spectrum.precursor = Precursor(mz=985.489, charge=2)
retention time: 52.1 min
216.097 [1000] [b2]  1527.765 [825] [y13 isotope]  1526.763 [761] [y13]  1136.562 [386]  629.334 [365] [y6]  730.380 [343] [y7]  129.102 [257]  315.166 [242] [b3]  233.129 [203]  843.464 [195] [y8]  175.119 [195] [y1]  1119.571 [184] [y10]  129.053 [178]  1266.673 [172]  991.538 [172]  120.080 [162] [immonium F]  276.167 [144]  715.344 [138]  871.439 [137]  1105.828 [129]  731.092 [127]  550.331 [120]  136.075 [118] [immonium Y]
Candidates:
1) SQVEPYFEFITPSNVGR	0.99
PTMs: none
Elemental formula: C90H132N22O28
Calculated mass: 1968.9581 Da
Intensity explained: 67%
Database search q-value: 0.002
From protein: Disease resistance RPP13-like protein 4 (RPP13L4, Q38834)
Residues: 127-143
Measured neutral mass: 1968.963 Da

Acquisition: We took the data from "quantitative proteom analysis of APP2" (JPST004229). This sample is of Arabidopsis thaliana origin. The protease used was trypsin. Data were collected with HCD fragmentation on Orbitrap Exploris 480.